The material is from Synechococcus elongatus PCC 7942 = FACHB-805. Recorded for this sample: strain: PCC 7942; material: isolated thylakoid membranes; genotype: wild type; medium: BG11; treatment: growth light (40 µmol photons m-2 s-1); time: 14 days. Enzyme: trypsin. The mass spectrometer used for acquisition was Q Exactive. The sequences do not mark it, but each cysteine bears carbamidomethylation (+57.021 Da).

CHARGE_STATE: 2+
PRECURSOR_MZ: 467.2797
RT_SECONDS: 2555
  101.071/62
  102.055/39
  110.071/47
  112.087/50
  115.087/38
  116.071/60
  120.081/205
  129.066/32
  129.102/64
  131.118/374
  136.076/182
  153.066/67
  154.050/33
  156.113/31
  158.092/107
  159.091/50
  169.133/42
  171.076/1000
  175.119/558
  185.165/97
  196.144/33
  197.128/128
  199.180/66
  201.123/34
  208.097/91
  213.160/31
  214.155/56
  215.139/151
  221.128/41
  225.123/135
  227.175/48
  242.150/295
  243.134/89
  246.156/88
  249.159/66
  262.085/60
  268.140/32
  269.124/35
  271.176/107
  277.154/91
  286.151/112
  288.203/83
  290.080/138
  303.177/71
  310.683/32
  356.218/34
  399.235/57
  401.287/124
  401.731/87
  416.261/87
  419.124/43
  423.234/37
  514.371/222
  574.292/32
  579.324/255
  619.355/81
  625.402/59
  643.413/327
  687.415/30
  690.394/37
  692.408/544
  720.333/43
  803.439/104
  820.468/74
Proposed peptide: LQLYLQR (0.99)
Modifications: none
Molecular formula: C43H72N12O11
Monoisotopic mass: 932.5444 Da
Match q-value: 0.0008
From protein: Response regulator NblR (nblR, O68523)
Location: 118-124
Neutral mass: 932.545 Da
Peak identities: [(175.119, "y1"), (692.408, "y5"), (242.150, "b2"), (579.324, "y4"), (136.076, "immonium Y"), (225.123, "b2-NH3"), (286.151, "y2-NH3"), (158.092, "y1-NH3"), (803.439, "y6-NH3"), (416.261, "y3"), (820.468, "y6"), (303.177, "y2"), (101.071, "immonium Q"), (399.235, "y3-NH3"), (214.155, "a2"), (112.087, "immonium R-NH3")]